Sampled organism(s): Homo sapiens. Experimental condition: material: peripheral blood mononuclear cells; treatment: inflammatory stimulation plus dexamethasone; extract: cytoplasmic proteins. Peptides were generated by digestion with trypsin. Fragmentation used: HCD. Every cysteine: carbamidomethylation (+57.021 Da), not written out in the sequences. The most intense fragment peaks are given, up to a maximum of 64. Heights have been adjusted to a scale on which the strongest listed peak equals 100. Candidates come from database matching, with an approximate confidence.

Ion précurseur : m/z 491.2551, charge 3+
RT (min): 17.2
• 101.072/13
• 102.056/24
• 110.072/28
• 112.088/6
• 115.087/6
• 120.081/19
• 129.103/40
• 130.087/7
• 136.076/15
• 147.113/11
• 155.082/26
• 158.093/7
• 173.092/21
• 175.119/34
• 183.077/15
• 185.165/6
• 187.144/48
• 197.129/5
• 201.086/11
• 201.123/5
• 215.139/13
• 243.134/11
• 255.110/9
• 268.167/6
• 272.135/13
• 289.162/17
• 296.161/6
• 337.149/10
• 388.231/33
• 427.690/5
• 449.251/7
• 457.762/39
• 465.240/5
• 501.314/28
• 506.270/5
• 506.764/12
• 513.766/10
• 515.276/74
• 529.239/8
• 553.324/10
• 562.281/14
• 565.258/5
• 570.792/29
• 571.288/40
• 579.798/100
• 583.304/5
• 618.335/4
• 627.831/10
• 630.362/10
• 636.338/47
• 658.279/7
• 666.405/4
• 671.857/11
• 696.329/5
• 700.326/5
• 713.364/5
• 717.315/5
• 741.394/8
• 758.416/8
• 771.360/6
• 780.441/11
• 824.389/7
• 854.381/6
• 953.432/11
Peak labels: 579.80: y9^2+, 515.28: y8^2+, 636.34: y10^2+, 571.29: y9-NH3^2+, 457.76: y7^2+, 175.12: y1, 388.23: y3, 570.79: y9-H2O^2+, 501.31: y4, 102.06: a1, 173.09: a2, 289.16: y2, 183.08: b2-H2O, 272.14: y2-NH3, 215.14: int(LE-CO), 101.07: imm Q, 506.76: y8-NH3^2+, 671.86: y11^2+, 201.09: b2, 953.43: b8-H2O, 243.13: int(LE), 630.36: y5, 627.83: y10-NH3^2+, 741.39: y6-NH3, 758.42: y6, 529.24: int(EDRQ), 449.25: y7-NH3^2+, 158.09: y1-NH3, 824.39: b7-H2O, 296.16: b3-H2O, 112.09: imm R-NH3, 696.33: b6-H2O, 506.27: y8-H2O^2+
Possible identities:
1. EALEDRQELVNR (0.99)
Elemental formula: C60H102N20O23 | Theoretical neutral mass: 1470.7427 Da | Bond coverage: 11 of 11 | Protein match: Caspase recruitment domain-containing protein 11 (CARD11, Q9BXL7) | Protein positions: 311-322 | Protein's organism: Homo sapiens | Precursor neutral mass: 1470.743 Da | Order taken from the database: none